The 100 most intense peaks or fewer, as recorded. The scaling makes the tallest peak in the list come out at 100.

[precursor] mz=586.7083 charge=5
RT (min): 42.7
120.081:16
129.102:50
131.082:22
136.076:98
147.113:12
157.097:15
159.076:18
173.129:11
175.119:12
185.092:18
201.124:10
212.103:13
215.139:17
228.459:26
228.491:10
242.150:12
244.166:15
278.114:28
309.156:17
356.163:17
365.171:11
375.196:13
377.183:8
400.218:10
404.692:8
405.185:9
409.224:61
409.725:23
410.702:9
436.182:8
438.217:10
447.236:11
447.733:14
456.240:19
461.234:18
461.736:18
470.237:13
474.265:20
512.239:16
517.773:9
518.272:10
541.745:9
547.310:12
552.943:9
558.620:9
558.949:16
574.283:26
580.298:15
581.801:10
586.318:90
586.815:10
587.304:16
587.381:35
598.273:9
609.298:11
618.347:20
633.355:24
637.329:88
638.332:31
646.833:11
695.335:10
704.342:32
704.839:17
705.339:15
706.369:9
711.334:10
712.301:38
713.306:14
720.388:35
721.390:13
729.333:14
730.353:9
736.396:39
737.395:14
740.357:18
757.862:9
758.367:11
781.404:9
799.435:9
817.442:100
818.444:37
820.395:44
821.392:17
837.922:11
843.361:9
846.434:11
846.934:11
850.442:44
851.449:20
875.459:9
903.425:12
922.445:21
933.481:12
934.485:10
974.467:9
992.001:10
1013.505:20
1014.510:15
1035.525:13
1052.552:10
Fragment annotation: y1 = 147.113; y2 = 244.166; y6 = 633.355; y7 = 720.388; y8 = 817.442; y8^2 = 409.224; y17^2 = 875.459; b3 = 377.183; b6 = 729.333; b6^2 = 365.171; b8^2 = 470.237; b9 = 1052.552; b15^2 = 846.434; y1-18 = 129.102; y8-18 = 799.435; y8-18^2 = 400.218; b2-18 = 212.103; b6-17 = 712.301; b6-18^2 = 356.163; b7-18^2 = 404.692; b7-17^2 = 405.185; b8-17 = 922.445; b8-18^2 = 461.234; b9-17 = 1035.525; b9-18^2 = 517.773; b9-17^2 = 518.272; b10-18^2 = 581.801; b15-17^2 = 837.922; b18-17^2 = 992.001; NPP internal = 309.156; PSSSSK internal = 574.283; PGKDNP internal = 609.298; F immonium = 120.081; y8^2+i = 409.725; b8-18^2+i = 461.736; b6-17+i = 713.306; y7+i = 721.390; y8+i = 818.444; b15^2+i = 846.934
Peptide candidates:
1. QTFTHNPLLQPGKDNPPNIPSSSSKPK (confidence 90%)
PTMs: none | Chemical formula: C129H205N37O41 | Calculated mass: 2928.5094 Da | Precursor error: -1.4 ppm | Backbone bonds with an ion: 11 of 26 | Protein match: Mitochondrial inner membrane protein OXA1L (OXA1L, Q15070) | Residues the ladder does not order: Q1-F3, T4-N6, P7-L8, P11-N15, P16-I19, S22-K25
Probable second peptide in the scan: SAYNVYVAER (2+, m/z 586.29): b2 = 159.076; y1 = 175.119; y3 = 375.196; b4 = 436.182; y4 = 474.265; y5 = 637.329; y6 = 736.396; y7 = 850.442; y8 = 1013.505

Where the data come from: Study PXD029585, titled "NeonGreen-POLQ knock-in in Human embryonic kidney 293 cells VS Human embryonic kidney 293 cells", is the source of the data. The sample is from Homo sapiens. Recorded for this sample: strain: HEK-293T; material: nuclear extract; extract: mNeonGreen-Trap immunoprecipitation. The sample was digested using trypsin. Data were collected with HCD fragmentation on Orbitrap Exploris 480.